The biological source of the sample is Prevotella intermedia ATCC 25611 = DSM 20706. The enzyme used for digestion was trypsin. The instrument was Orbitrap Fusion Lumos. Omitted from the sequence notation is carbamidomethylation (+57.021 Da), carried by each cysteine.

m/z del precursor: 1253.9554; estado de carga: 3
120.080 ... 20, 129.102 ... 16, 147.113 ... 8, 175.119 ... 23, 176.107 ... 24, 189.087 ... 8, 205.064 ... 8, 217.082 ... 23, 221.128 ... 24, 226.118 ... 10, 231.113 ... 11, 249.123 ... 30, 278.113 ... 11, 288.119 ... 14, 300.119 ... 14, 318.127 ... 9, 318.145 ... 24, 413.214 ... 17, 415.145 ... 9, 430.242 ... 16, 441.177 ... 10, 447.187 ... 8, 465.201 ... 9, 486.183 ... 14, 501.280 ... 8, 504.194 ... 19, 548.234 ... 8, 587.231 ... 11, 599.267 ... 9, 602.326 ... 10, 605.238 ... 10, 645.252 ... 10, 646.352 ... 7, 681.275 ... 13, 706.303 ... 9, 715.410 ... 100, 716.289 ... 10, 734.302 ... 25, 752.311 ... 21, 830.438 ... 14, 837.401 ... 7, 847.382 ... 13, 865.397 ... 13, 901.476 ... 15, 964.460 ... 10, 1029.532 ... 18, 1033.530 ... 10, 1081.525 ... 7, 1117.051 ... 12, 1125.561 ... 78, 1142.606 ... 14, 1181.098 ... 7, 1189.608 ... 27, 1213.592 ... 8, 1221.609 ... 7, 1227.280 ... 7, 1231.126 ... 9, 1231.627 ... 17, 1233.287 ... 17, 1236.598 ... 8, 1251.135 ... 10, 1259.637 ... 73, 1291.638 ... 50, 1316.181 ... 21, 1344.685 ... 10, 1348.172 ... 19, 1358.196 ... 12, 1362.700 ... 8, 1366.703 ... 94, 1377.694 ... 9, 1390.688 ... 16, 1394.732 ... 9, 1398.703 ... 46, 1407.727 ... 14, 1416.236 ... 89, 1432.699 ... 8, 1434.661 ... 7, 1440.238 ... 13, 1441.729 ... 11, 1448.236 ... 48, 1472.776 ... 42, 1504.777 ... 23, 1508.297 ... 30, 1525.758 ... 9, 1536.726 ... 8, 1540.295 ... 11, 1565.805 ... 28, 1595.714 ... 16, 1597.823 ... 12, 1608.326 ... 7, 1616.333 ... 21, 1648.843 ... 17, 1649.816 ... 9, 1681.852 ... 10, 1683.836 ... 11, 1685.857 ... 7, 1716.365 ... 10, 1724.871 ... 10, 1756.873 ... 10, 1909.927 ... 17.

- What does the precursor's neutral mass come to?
  From (m/z − 1.00728) × 3 we get 3758.844 Da.

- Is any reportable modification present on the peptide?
  Yes, this peptide has oxidation on M13.

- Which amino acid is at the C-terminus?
  Arginine, R.

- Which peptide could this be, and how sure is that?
  FTSETDAIVTLGM[Oxidation]KPSRPETGYGYIQADLTAPSAR
Estimated probability: 0.99

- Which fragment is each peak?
  120.080: immonium F; 175.119: y1; 189.087: internal TS; 205.064: internal GM[Oxidation]; 217.082: internal SE; 221.128: a2; 231.113: b2-H2O; 249.123: b2; 278.113: internal GYG; 288.119: internal TDA; 300.119: internal TSE-H2O; 318.127: internal TSE; 318.145: b3-H2O; 413.214: y4-NH3; 430.242: y4; 441.177: internal GYGY; 447.187: b4-H2O; 465.201: b4; 501.280: y5; 548.234: b5-H2O; 602.326: y6; 681.275: b6; 715.410: y7; 734.302: b7-H2O; 752.311: b7; 830.438: y8; 837.401: a8; 847.382: b8-H2O; 865.397: b8; 901.476: y9; 964.460: b9; 1029.532: y10; 1117.051: y21-NH3++; 1125.561: y21++; 1142.606: y11; 1181.098: y22-NH3++; 1189.608: y22++; 1259.637: y24-CH4SO++; 1291.638: y24++; 1316.181: y25-CH4SO++; 1344.685: y13-H2O; 1348.172: y25++; 1362.700: y13; 1366.703: y26-CH4SO++; 1398.703: y26++; 1416.236: y27-CH4SO++; 1448.236: y27++; 1472.776: y28-CH4SO++; 1504.777: y28++; 1508.297: y29-CH4SO++; 1525.758: y14; 1540.295: y29++; 1565.805: y30-CH4SO++; 1597.823: y30++; 1683.836: y16; 1909.927: y18

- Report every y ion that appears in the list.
  y1, y4, y5, y6, y7, y8, y9, y10, y11, y13, y14, y16, y18, y21, y22, y24, y25, y26, y27, y28, y29 and y30.

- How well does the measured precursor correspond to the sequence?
  Error in ppm: -0.5 (calculated m/z 1253.9560).

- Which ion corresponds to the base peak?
  m/z: 715.410 | Ion: y7 | Description: the last 7 residues (LTAPSAR), charge 1+